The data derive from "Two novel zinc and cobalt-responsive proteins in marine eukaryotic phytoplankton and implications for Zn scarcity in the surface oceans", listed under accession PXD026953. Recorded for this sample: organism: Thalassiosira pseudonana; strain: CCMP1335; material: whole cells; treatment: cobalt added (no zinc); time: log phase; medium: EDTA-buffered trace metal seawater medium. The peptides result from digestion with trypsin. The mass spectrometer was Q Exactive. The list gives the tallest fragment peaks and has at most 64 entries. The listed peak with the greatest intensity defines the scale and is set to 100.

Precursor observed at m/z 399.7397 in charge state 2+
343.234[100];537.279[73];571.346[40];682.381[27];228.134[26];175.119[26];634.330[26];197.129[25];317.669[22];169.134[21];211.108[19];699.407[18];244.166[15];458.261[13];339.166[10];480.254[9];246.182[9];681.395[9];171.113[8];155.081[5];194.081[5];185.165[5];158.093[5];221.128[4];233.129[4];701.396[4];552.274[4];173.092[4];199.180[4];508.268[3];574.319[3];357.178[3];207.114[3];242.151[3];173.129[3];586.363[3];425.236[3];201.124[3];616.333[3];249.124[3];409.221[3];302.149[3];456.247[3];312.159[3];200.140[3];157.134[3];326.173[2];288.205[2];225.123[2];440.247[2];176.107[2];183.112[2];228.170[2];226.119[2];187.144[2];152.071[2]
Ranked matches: {"VQLDPVK": "98%"}
Formula: C36H63N9O11; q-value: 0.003; Measured neutral mass: 797.465 Da
Ions assigned: 169.134 int PV-CO; 197.129 int PV; 200.140 a2; 211.108 b2-NH3; 228.134 b2; 228.170 y2-H2O; 242.151 int QL; 246.182 y2; 312.159 int DPV; 326.173 int LDP; 343.234 y3; 357.178 int QLD; 440.247 y4-H2O; 456.247 b4; 458.261 y4; 571.346 y5; 681.395 y6-H2O; 682.381 y6-NH3; 699.407 y6